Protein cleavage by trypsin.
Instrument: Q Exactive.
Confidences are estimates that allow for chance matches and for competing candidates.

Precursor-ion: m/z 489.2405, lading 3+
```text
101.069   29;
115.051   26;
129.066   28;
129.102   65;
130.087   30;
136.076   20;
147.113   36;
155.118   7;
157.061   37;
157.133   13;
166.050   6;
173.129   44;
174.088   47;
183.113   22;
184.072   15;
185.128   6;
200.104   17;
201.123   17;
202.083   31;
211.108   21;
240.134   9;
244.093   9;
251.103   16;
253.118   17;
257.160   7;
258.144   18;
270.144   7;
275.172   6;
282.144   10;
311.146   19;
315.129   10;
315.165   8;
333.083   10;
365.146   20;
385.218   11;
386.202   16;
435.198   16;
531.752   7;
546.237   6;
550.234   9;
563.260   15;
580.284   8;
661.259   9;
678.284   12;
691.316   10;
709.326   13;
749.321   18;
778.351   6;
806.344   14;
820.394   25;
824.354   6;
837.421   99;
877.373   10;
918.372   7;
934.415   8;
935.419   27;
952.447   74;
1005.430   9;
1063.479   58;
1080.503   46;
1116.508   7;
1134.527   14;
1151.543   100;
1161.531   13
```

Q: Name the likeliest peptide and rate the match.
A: NSLAQDYRDQQK
Conf.: 0.99
Runners-up: none close

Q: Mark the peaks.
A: y1-H2O (129.102); y1-NH3 (130.087); imm(Y) (136.076); y1 (147.113); int(LA-CO) (157.133); int(SL-CO) (173.129); a2 (174.088); int(SL-H2O) (183.113); b2-H2O (184.072); int(LA) (185.128); int(AQ) (200.104); int(SL) (201.123); b2 (202.083); int(QD) (244.093); y2-H2O (257.160); y2-NH3 (258.144); y2 (275.172); int(AQD) (315.129); b3 (315.165); y3-H2O (385.218); b4 (386.202); int(DYR) (435.198); y8-H2O++ (531.752); int(QDYR) (563.260); y6-NH3 (820.394); y6 (837.421); y7-NH3 (935.419); y7 (952.447); b9 (1063.479); y8 (1080.503); y9-NH3 (1134.527); y9 (1151.543)

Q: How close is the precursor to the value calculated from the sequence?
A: Theoretical m/z = 489.2392, thus error = +2.7 ppm.

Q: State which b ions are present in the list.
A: b2, b3, b4 and b9.